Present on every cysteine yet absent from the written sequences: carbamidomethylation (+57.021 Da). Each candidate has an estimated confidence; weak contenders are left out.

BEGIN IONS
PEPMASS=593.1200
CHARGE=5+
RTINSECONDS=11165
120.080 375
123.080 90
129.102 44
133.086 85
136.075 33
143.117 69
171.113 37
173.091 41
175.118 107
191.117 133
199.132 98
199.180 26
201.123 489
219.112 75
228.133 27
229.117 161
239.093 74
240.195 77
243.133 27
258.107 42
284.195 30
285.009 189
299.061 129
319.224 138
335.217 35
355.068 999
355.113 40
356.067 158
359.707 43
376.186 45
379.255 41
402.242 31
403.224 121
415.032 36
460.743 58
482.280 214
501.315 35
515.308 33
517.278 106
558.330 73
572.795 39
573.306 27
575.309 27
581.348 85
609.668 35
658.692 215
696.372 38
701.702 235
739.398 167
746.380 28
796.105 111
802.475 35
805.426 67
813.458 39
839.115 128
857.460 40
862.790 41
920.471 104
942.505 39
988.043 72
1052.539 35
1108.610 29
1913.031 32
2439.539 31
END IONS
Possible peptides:
  DLFAEGLLEFLRPAVQQLDSHVHAVR with an M+1 precursor | 80%
  DLFAEGLLEFLRPAVQQ(deam)LDSHVHAVR | 5%
  DLFAEGLLEFLRPAVQ(deam)QLDSHVHAVR | 5%
Neutral mass: 2960.564 Da (M+1 peak)
Fragment assignments, taking the likeliest candidate: 175.118 y1+, 482.280 y4+, 581.348 y5+, 359.707 y6++, 403.224 y7++, 920.471 y8+, 517.278 y9++, 229.117 b2+, 376.186 b3+, 572.795 y10-NH3++, 201.123 a2+, 258.107 int. AEG, 284.195 int. GLL, 120.080 imm. F

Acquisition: The sample material stems from Homo sapiens. Sample conditions: run type: fraction series; strain: HEK293; material: cells; dose: 1 mg peptide; fraction: 03. The protein sample was treated with trypsin for digestion. Fragmentation technique: HCD.